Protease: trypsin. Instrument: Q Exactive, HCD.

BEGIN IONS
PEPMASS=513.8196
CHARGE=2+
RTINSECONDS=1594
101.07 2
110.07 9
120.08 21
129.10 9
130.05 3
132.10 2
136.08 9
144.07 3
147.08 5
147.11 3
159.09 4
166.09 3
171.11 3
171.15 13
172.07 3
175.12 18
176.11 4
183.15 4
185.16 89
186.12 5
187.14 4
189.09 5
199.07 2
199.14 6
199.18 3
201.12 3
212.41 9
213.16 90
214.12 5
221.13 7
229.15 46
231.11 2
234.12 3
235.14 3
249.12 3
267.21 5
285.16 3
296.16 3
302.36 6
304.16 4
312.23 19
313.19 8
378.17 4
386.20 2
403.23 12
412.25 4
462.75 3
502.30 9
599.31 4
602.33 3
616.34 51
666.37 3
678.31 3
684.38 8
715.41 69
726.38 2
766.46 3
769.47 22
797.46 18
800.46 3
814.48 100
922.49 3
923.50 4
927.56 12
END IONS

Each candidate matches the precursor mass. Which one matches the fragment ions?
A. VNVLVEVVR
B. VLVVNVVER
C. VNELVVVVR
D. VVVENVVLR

B

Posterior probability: 0.99
Ion assignments:
- 171.15: VV-CO internal
- 175.12: y1
- 185.16: a2
- 186.12: VN-CO internal
- 199.14: VV internal
- 213.16: b2
- 214.12: VN internal
- 304.16: y2
- 312.23: b3
- 313.19: VVN internal
- 386.20: y3-NH3
- 403.23: y3
- 412.25: VVNV internal
- 502.30: y4
- 599.31: y5-NH3
- 616.34: y5
- 715.41: y6
- 814.48: y7
- 927.56: y8